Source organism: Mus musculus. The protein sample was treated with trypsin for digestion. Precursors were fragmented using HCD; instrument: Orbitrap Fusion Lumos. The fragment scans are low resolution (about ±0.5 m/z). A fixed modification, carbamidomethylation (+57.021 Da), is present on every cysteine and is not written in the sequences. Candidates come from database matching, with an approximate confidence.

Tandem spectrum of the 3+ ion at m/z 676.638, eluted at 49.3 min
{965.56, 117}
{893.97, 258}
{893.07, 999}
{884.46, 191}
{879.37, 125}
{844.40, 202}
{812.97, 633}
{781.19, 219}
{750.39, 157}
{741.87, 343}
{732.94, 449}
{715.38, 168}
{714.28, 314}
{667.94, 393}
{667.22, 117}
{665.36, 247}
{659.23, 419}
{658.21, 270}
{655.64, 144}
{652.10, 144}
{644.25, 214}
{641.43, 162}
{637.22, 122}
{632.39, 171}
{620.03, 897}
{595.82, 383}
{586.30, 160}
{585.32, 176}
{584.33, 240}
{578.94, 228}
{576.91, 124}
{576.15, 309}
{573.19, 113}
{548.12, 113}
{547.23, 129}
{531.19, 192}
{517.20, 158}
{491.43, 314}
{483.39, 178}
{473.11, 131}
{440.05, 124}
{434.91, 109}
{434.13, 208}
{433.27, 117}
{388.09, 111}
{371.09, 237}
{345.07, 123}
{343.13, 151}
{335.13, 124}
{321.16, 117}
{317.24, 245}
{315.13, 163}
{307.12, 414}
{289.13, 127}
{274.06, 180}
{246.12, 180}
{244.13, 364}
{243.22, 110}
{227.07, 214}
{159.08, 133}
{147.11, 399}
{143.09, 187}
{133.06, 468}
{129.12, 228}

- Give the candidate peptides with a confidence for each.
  {"DQCCIISGESGAGKTESTK": "99%"}

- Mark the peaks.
  m/z 129.12: y1-H2O
m/z 147.11: y1
m/z 227.07: b2-NH3
m/z 244.13: b2
m/z 335.13: y3
m/z 440.05: y9++
m/z 483.39: y10++
m/z 576.15: y12++ or b10++
m/z 620.03: y13++
m/z 659.23: b5-H2O or b13-H2O++
m/z 732.94: y15++
m/z 750.39: y7
m/z 812.97: y16++
m/z 893.07: y17++
m/z 965.56: y10

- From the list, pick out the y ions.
  y1, y3, y7, y9, y10, y13, y15, y16 and y17.

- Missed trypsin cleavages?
  1, located after K14.

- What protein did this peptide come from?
  Unconventional myosin-VIIa (Myo7a, P97479), residues 151 to 169.

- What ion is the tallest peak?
  At m/z 893.07 the ion is y17++, which denotes the last 17 residues (CCIISGESGAGKTESTK), charge 2+.